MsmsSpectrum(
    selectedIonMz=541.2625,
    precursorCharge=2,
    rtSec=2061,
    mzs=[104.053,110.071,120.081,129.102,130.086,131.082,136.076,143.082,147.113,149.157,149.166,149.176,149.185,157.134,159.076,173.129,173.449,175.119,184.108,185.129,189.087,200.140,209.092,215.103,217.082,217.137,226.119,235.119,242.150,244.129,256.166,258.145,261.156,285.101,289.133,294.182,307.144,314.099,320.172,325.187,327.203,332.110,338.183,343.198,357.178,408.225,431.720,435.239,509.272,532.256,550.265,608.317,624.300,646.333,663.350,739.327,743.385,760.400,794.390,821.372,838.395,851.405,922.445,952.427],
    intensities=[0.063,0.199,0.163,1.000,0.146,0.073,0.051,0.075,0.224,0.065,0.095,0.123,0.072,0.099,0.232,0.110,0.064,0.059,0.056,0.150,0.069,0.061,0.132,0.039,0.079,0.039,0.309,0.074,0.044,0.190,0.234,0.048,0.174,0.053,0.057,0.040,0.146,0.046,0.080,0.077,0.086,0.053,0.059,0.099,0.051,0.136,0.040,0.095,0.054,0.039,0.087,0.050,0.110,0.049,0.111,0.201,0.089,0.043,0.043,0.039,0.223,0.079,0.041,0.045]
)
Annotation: 147.113 = y1 +K, 261.156 = y2 +N, 408.225 = y3 +F, 624.300 = y5 +SE, 739.327 = y6 +D, 838.395 = y7 +V, 244.129 = b2 +N(+0.98)K, 343.198 = b3 +V, 821.372 = b7, 129.102 = y1-18, 130.086 = y1-17, 226.119 = b2-18, 325.187 = b3-18, 532.256 = precursor-18^2, 314.099 = internal DSE-18, 332.110 = internal DSE, 120.081 = immonium F
Candidate: N(+0.98)KVDSEFNK
Assignment confidence: near certain
Modifications: deamidation on N1 | Molecular formula: C46H72N12O18 | Calculated monoisotopic mass: 1080.5088 Da | Precursor error: +1.6 ppm | Bonds covered: 6 of 8 | Source protein: Urocanate reductase (HMPREF0397_1462, D5RE27) | Species: Fusobacterium nucleatum | Order not shown by the fragments: N1-K2, S5-E6

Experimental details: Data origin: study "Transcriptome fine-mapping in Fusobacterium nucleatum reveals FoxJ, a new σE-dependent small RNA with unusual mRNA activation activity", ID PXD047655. Taxon: Fusobacterium nucleatum subsp. nucleatum ATCC 23726. Experimental condition: strain: ATCC 23726; material: cells; genome: NZ_CP028109.1. The proteins underwent trypsin digestion. Spectra were acquired by HCD fragmentation; the instrument was Orbitrap Fusion.